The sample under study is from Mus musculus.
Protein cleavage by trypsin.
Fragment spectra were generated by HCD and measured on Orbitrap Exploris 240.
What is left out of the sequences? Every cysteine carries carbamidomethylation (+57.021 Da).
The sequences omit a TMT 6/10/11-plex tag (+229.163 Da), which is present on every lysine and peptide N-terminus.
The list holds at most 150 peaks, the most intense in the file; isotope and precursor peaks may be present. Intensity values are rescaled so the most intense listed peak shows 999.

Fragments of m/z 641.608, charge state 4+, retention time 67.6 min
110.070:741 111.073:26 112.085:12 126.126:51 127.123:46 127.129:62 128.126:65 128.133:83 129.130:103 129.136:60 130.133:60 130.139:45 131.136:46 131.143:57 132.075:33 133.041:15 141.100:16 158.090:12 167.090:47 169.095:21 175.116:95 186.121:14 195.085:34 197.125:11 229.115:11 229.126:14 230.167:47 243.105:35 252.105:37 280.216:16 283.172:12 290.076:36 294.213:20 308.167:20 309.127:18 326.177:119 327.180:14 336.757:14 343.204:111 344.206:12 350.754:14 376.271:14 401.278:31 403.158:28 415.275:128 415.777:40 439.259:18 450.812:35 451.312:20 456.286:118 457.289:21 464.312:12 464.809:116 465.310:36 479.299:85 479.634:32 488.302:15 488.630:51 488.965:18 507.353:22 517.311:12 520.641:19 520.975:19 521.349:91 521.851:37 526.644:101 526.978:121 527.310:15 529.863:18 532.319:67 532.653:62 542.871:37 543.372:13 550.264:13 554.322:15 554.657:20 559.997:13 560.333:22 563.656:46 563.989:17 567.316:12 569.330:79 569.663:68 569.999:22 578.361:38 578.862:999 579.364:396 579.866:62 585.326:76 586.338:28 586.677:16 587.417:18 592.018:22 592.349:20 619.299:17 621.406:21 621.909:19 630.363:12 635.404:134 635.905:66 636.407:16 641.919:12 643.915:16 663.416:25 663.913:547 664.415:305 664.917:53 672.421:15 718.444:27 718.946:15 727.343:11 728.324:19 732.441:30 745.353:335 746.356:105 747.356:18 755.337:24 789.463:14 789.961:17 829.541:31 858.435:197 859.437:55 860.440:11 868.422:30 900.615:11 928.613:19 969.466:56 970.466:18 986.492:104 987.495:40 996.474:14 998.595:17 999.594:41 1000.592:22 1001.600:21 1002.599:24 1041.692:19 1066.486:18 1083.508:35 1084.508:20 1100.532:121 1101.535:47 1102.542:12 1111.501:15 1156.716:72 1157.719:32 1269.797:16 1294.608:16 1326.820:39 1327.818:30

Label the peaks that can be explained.
175.12 y1+ +R; 343.20 y3+ +PA; 456.29 y4+ +L; 585.33 y5+ +E; 745.35 y6+ +C; 858.44 y7+ +I; 986.49 y8+ +Q; 1100.53 y9+ +N; 619.30 y10++ +H; 1294.61 y11+ +G; 587.42 b1+ +K; 294.21 b1++; 350.75 b2++ +L; 829.54 b3+ +E; 415.28 b3++; 928.61 b4+ +V; 464.81 b4++; 1041.69 b5+ +L; 521.35 b5++; 1156.72 b6+ +D; 578.86 b6++; 1269.80 b7+ +I; 635.40 b7++; 1326.82 b8+ +G; 663.91 b8++; 732.44 b9++ +H; 488.63 b9+++; 789.46 b10++ +N; 526.64 b10+++; 569.33 b11+++ +Q; 158.09 y1-NH3+; 229.13 y2-NH3+; 326.18 y3-NH3+; 439.26 y4-NH3+; 567.32 y5-H2O+; 727.34 y6-H2O+; 728.32 y6-NH3+; 969.47 y8-NH3+; 1083.51 y9-NH3+; 900.62 a4+; 141.10 internal-PA-CO; 167.09 internal-GH-CO; 169.10 internal-PA; 195.09 internal-GH; 229.12 internal-EV; 243.11 internal-NQ; 252.11 internal-HN; 290.08 internal-CE; 308.17 internal-IGH; 309.13 internal-GHN; 403.16 internal-ICE; 110.07 imm. H; 112.09 imm. R-NH3; 133.04 imm. C(cam); 230.17 whole tag; 126.13 reporter ion; 127.12 reporter ion; 127.13 reporter ion; 128.13 reporter ion; 128.13 reporter ion; 129.13 reporter ion; 129.14 reporter ion; 130.13 reporter ion; 130.14 reporter ion; 131.14 reporter ion; 131.14 reporter ion; 111.07 imm. H iso1; 327.18 y3-NH3+ iso1; 344.21 y3+ iso1; 415.78 b3++ iso1; 457.29 y4+ iso1; 465.31 b4++ iso1; 488.97 b9+++ iso1; 521.85 b5++ iso1; 526.98 b10+++ iso1; 527.31 b10+++ iso2; 569.66 b11+++ iso1; 570.00 b11+++ iso2; 579.36 b6++ iso1; 579.87 b6++ iso2; 635.91 b7++ iso1; 636.41 b7++ iso2; 664.42 b8++ iso1; 664.92 b8++ iso2; 746.36 y6+ iso1; 747.36 y6+ iso2; 789.96 b10++ iso1; 859.44 y7+ iso1; 860.44 y7+ iso2; 970.47 y8-NH3+ iso1; 987.50 y8+ iso1; 1084.51 y9-NH3+ iso1; 1101.54 y9+ iso1; 1102.54 y9+ iso2; 1157.72 b6+ iso1; 1327.82 b8+ iso1

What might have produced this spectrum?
{"KLEVLDIGHNQICELPAR": "99%"}

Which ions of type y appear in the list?
y1, y3, y4, y5, y6, y7, y8, y9, y10 and y11.

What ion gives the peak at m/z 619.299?
That peak, m/z 619.299, is y10++: the last 10 residues (HNQICELPAR), charge 2+.

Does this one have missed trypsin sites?
The enzyme failed to cut after K1, giving a count of 1.